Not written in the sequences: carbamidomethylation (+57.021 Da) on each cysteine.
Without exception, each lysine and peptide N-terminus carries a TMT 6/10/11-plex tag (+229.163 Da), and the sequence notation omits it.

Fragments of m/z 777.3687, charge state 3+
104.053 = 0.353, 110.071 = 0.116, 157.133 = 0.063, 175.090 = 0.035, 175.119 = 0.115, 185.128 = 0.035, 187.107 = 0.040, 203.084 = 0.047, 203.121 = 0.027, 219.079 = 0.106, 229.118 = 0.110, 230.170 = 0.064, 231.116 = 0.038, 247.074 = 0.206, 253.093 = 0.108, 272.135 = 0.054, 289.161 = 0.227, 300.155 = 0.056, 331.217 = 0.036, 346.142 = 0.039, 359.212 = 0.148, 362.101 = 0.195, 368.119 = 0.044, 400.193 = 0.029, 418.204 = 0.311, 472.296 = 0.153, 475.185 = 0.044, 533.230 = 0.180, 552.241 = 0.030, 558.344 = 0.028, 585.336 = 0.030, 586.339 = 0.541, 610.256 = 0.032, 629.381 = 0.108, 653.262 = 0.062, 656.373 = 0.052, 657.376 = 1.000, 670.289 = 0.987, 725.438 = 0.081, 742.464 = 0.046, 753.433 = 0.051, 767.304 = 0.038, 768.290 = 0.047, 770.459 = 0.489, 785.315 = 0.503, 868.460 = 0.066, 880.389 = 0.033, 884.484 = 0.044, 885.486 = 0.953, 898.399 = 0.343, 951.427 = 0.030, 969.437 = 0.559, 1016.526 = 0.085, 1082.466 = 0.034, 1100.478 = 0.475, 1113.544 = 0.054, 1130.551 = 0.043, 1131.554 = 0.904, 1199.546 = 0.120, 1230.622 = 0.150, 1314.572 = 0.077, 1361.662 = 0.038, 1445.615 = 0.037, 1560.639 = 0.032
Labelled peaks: y1 175.119, y2 289.161, y3 418.204, y4 533.230, y5 670.289, y6 785.315, y7 898.399, y8 969.437, y9 1100.478, y10 1199.546, y11 1314.572, y12 1445.615, y13 1560.639, b1 359.212, b2 472.296, b3 586.339, b4 657.376, b5 770.459, b6 885.486, b7 1016.526, b8 1131.554, b9 1230.622, b10 1361.662, y2-NH3 272.135, y3-H2O 400.193, y5-NH3 653.262, y6-H2O 767.304, y6-NH3 768.290, y7-H2O 880.389, y8-H2O 951.427, y9-H2O 1082.466, b5-NH3 753.433, b6-NH3 868.460, b8-H2O 1113.544, a1 331.217, a3 558.344, a4 629.381, a5 742.464, internal AL-CO 157.133, internal MA-CO 175.090, internal AL 185.128, internal MA 203.084, internal VM-CO 203.121, internal DM-CO 219.079, internal LD 229.118, internal VM 231.116, internal DM 247.074, internal DH 253.093, internal ALD 300.155, internal MDV 346.142, internal DMD 362.101, internal DHD 368.119, internal LDMD 475.185, M immonium 104.053, H immonium 110.071, intact tag 230.170
Leading candidate: ELNALDMDVMAIDHDENR
Assignment confidence: confident
Calculated monoisotopic mass: 2329.0881 Da; Error: -1.7 ppm; Stretches of unproven order: none

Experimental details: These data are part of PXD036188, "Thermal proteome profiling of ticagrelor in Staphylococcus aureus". The sample comes from Staphylococcus aureus. The sample: tmt mix: ticagrelor doses and temperatures (2D thermal proteome profiling). Proteolysis: trypsin. Spectra were acquired on Q Exactive.